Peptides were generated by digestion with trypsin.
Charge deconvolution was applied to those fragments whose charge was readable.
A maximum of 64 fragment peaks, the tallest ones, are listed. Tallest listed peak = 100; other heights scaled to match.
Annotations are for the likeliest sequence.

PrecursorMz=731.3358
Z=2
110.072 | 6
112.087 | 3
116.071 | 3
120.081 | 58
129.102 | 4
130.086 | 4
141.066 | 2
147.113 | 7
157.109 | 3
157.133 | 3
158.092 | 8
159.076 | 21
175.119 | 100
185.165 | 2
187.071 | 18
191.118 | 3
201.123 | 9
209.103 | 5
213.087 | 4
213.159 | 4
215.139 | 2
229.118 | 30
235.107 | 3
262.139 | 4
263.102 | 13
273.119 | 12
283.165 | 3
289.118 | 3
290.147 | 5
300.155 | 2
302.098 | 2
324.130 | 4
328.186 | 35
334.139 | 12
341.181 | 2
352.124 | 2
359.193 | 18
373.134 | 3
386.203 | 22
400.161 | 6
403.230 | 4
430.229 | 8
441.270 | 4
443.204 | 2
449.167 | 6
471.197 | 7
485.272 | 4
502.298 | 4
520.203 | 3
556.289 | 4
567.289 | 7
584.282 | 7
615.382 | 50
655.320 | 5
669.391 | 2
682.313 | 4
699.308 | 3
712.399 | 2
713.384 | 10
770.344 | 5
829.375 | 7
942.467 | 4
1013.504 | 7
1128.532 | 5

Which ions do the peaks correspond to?
147.113  y1 +K
262.139  y2 +D
359.193  y3 +P
430.229  y4 +A
567.289  y5 +H
682.313  y6 +D
942.467  y8 +LF
1013.504  y9 +A
1128.532  y10 +D
187.071  b2 +DA
334.139  b3 +F
449.167  b4 +D
520.203  b5 +A
129.102  y1-H2O
130.086  y1-NH3
341.181  y3-H2O
159.076  a2
300.155  int. DAL
324.130  int. DHA
400.161  int. FDH
471.197  int. FDHA
110.072  imm(H)
120.081  imm(F)

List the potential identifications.
DAFDALFDHAPDK - 99%